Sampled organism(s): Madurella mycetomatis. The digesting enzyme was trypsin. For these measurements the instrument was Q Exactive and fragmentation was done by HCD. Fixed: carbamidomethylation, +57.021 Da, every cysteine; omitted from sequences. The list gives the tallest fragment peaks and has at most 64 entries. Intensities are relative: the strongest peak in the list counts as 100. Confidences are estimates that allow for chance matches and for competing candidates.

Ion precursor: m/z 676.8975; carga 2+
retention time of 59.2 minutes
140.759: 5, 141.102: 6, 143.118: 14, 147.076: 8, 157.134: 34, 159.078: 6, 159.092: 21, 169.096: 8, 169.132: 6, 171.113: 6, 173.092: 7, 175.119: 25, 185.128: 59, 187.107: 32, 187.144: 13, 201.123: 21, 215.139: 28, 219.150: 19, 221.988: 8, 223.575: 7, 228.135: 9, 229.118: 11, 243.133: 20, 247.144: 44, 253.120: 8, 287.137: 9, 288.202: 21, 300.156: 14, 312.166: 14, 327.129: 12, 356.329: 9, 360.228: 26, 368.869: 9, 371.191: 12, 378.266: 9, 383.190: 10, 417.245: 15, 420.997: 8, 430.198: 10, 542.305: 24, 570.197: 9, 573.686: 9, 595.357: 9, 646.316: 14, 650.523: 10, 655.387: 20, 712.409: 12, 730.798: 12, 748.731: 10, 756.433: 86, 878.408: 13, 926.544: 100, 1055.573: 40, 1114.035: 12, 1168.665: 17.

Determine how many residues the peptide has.
It has 13 residues.

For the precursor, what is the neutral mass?
1351.780 Da; that is (m/z − 1.00728) times 2.

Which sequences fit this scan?
IALEGITLVNGPR
Certainty: confident, 99%

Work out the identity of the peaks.
y1 at 175.119, y5 at 542.305, y6 at 655.387, y7 at 756.433, y9 at 926.544, y10 at 1055.573, y11 at 1168.665, b2 at 185.128, y3-17 at 312.166, a2 at 157.134, internal GI-28 at 143.118, internal GI at 171.113, internal IT-28 at 187.144, internal IT at 215.139, internal LE at 243.133, internal LEG at 300.156, internal ALEG at 371.191

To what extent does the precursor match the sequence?
The calculated m/z comes out at 676.8985, for an error of -1.4 ppm.

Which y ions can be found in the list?
y1, y5, y6, y7, y9, y10 and y11.

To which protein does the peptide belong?
aldehyde dehydrogenase (NAD(+)) (MMYC01_210580, A0A175VN22), residues 15 to 27.

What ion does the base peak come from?
Assignment for m/z 926.544: y9, i.e. the last 9 residues (GITLVNGPR), charge 1+.